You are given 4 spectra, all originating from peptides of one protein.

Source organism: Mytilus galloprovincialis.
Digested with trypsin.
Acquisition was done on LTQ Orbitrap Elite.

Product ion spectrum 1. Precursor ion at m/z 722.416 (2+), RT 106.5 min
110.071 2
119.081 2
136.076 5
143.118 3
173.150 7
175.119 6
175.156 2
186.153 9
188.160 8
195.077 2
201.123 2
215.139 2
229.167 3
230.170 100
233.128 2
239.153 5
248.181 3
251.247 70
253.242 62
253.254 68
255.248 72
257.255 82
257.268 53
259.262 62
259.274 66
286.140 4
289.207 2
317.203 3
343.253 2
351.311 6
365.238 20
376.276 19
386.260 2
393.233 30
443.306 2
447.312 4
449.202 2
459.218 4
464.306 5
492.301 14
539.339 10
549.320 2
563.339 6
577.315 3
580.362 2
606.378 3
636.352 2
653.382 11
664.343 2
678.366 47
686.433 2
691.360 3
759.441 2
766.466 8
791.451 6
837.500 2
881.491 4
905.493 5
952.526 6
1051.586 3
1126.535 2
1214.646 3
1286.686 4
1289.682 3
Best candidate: [TMT6plex]-YVADINYK[TMT6plex]
Certainty: near certain, 99%
Competing matches: -
Fragment ions: 230.170 -> cleaved tag; 678.366 -> b4; 393.233 -> b1; 365.238 -> a1; 376.276 -> y1; 492.301 -> b2; 653.382 -> y3; 539.339 -> y2; 766.466 -> y4; 952.526 -> y6; 563.339 -> b3; 791.451 -> b5; 905.493 -> b6; 136.076 -> immonium Y; 464.306 -> a2; 881.491 -> y5; 286.140 -> int. VAD; 636.352 -> y3-NH3

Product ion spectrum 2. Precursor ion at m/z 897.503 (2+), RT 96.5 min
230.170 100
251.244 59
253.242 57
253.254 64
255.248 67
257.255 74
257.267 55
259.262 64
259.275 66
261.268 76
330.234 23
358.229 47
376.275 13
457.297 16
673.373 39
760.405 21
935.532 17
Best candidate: [TMT6plex]-QVTDSVASISSNK[TMT6plex]
Certainty: near certain, 99%
Competing matches: -
Fragment ions: 230.170 -> cleaved tag; 358.229 -> b1; 673.373 -> b4; 330.234 -> a1; 760.405 -> b5; 935.532 -> y7; 457.297 -> b2; 376.275 -> y1

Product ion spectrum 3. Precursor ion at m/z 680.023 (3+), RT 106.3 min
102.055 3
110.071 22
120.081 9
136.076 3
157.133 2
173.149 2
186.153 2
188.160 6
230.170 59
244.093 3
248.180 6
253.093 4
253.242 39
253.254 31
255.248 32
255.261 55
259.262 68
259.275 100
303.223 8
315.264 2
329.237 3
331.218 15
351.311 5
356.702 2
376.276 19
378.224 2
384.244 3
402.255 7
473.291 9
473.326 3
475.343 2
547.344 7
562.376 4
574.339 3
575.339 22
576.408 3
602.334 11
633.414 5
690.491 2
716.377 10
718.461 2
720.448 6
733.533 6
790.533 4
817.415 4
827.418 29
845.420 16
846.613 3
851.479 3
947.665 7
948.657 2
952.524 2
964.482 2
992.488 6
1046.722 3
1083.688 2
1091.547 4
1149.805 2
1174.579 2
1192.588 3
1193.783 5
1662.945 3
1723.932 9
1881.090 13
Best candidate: [TMT6plex]-TPFHDMQTMSASVK[TMT6plex]
Certainty: near certain, 99%
Competing matches: -
Fragment ions: 230.170 -> cleaved tag; 827.418 -> b5; 110.071 -> immonium H; 575.339 -> b3; 376.276 -> y1; 845.420 -> y13-H2O++; 331.218 -> b1; 120.081 -> immonium F; 303.223 -> a1; 547.344 -> a3; 720.448 -> y5; 633.414 -> y4; 562.376 -> y3; 851.479 -> y6; 952.524 -> y7; 475.343 -> y2; 356.702 -> b4++
Looks chimeric with: [TMT6plex]-TAAENEFVTLK[TMT6plex]K[TMT6plex], 3+, precursor 680.08. Ions: 402.255 -> b2; 473.291 -> b3; 602.334 -> b4; 716.377 -> b5; 733.533 -> y2; 846.613 -> y3; 947.665 -> y4; 992.488 -> b7; 1662.945 -> b11

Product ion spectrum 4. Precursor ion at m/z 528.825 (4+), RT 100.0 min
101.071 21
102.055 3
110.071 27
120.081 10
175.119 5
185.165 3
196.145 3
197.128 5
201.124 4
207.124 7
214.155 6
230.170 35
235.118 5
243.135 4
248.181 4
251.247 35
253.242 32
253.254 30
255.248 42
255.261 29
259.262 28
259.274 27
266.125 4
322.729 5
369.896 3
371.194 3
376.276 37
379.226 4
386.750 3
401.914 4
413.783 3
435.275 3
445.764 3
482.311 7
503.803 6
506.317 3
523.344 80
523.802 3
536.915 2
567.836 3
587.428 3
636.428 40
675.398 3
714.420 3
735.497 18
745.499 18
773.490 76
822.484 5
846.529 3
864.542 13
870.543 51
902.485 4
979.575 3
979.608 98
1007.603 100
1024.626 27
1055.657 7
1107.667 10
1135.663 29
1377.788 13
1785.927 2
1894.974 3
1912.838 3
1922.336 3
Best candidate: [TMT6plex]-K[TMT6plex]GEPHQIEVIFK[TMT6plex]
Certainty: near certain, 99%
Competing matches: -
Fragment ions: 1007.603 -> b5; 979.608 -> a5; 523.344 -> y2; 773.490 -> b3; 870.543 -> b4; 636.428 -> y3; 376.276 -> y1; 230.170 -> cleaved tag; 1135.663 -> b6; 110.071 -> immonium H; 101.071 -> immonium Q; 745.499 -> a3; 735.497 -> y4; 864.542 -> y5; 1377.788 -> b8; 120.081 -> immonium F; 1107.667 -> a6; 207.124 -> int. PH-CO; 235.118 -> int. PH; 322.729 -> b2++; 379.226 -> b6+++; 243.135 -> int. IE; 266.125 -> int. HQ; 846.529 -> y5-H2O; 587.428 -> b1; 371.194 -> int. QIE; 506.317 -> y2-NH3; 102.055 -> immonium E

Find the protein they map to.
Vitellogenin domain-containing protein (MGAL_10B060088, A0A8B6F476).